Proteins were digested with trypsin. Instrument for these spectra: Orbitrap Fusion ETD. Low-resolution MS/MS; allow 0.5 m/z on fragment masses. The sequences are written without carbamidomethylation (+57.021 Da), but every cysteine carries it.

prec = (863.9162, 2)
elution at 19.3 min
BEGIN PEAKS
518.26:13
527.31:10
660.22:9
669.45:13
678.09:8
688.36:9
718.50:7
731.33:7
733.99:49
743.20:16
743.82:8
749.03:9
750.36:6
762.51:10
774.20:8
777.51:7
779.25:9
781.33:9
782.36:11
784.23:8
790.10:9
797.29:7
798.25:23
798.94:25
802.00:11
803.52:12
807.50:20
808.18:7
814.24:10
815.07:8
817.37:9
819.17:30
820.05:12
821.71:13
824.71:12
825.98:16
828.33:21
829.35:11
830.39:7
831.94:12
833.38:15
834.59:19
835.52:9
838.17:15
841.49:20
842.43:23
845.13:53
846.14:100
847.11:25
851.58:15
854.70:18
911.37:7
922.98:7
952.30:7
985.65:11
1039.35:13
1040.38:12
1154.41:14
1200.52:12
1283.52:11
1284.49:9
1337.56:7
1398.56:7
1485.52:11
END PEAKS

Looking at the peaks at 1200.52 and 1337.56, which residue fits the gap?
The residue mass of histidine (H) is 137.06, which matches the gap of 137.04.

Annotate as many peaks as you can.
y_4 at 527.31 | y_6 at 782.36 | y_7 at 911.37 | y_8 at 1039.35 | y_9 at 1154.41 | y_10 at 1283.52 | y_11 at 1398.56 | y_12 at 1485.52 | y_13++ at 807.50 | b_6 at 688.36 | b_10 at 1200.52 | b_11 at 1337.56 | b_12++ at 733.99 | a_6 at 660.22 | y_10 iso1 at 1284.49

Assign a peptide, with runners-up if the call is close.
LKSDEDQERVHEEL
Probability correct: 0.99
Other possibilities: none

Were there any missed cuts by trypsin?
Missed cleavage count: 2; located after K2 and R9.

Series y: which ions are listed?
y4, y6, y7, y8, y9, y10, y11, y12 and y13.